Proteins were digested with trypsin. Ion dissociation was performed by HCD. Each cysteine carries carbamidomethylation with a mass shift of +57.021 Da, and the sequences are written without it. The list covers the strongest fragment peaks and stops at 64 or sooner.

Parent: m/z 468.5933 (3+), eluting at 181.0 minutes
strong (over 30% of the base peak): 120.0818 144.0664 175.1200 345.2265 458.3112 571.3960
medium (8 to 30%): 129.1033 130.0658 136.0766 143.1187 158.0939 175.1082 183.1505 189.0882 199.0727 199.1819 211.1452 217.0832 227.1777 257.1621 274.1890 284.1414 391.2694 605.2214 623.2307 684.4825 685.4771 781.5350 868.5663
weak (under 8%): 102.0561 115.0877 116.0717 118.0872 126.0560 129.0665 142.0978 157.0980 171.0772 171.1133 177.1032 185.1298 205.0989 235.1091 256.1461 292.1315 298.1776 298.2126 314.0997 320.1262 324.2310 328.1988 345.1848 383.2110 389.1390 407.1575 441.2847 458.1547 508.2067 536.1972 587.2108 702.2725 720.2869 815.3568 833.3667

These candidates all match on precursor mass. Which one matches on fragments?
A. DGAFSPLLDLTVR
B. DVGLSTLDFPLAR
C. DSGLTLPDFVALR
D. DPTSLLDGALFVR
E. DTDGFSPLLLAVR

E = DTDGFSPLLLAVR. Matched b and y fragment ions: 2 for A, 1 for B, 2 for C, 2 for D and 14 for E.

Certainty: 0.99
Annotated peaks:
imm(F): 120.08
internal AV-CO: 143.12
y1-NH3: 158.09
internal AV: 171.11
y1: 175.12
internal GF-CO: 177.10
internal PL-CO: 183.15
internal LA: 185.13
a2: 189.09
b2-H2O: 199.07
internal LL-CO: 199.18
internal GF: 205.10
internal PL: 211.15
b2: 217.08
internal LL: 227.18
internal FS: 235.11
y2-NH3: 257.16
y2: 274.19
internal GFS: 292.13
internal SPL: 298.18
internal LLA: 298.21
b3-H2O: 314.10
internal DGF: 320.13
internal PLL: 324.23
y3-NH3: 328.20
y3: 345.23
y7 2+: 391.27
internal DGFS: 407.16
y4-NH3: 441.28
y4: 458.31
a5: 508.21
b5: 536.20
y5: 571.40
b6-H2O: 605.22
b6: 623.23
y6: 684.48
b7-H2O: 702.27
b7: 720.29
y7: 781.54
b8-H2O: 815.36
b8: 833.37
y8: 868.57